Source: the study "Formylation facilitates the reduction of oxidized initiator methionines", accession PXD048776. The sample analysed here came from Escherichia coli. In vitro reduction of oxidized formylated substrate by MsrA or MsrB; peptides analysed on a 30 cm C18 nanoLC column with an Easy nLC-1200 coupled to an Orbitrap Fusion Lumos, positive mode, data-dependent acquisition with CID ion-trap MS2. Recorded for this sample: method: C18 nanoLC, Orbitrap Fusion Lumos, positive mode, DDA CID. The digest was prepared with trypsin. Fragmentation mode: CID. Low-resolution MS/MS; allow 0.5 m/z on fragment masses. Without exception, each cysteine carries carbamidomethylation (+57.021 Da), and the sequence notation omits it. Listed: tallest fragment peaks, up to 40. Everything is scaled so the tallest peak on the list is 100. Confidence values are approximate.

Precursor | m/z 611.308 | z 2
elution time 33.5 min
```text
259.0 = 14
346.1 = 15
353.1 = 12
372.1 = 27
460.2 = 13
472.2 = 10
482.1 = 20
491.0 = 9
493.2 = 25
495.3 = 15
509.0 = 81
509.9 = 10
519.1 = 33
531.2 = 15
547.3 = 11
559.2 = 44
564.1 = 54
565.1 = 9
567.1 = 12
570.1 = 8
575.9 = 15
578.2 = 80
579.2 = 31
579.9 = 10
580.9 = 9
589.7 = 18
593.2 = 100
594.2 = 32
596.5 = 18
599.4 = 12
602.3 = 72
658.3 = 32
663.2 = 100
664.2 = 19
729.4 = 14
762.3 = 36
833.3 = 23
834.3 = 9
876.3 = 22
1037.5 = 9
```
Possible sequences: {"ALGM(ox)AVVAM(ox)GGGR": "secure, 99%"}
Calculated monoisotopic mass: 1220.6006 Da | Intensity explained: 53% | Protein's organism: Escherichia coli
Annotation:
```text
259.0 = 14 <?>
346.1 = 15 <y4>
353.1 = 12 <?>
372.1 = 27 <b4-NH3>
460.2 = 13 <b5>
472.2 = 10 <?>
482.1 = 20 <?>
491.0 = 9 <?>
493.2 = 25 <y5>
495.3 = 15 <?>
509.0 = 81 <?>
509.9 = 10 <?>
519.1 = 33 <y11²⁺>
531.2 = 15 <a6>
547.3 = 11 <?>
559.2 = 44 <b6>
564.1 = 54 <y6>
565.1 = 9 <y6 isotope>
567.1 = 12 <?>
570.1 = 8 <?>
575.9 = 15 <y12²⁺>
578.2 = 80 <?>
579.2 = 31 <?>
579.9 = 10 <?>
580.9 = 9 <?>
589.7 = 18 <?>
593.2 = 100 <?>
594.2 = 32 <?>
596.5 = 18 <?>
599.4 = 12 <?>
602.3 = 72 <p-H2O²⁺>
658.3 = 32 <b7>
663.2 = 100 <y7>
664.2 = 19 <y7 isotope>
729.4 = 14 <b8>
762.3 = 36 <y8>
833.3 = 23 <y9>
834.3 = 9 <y9 isotope>
876.3 = 22 <b9>
1037.5 = 9 <y11>
```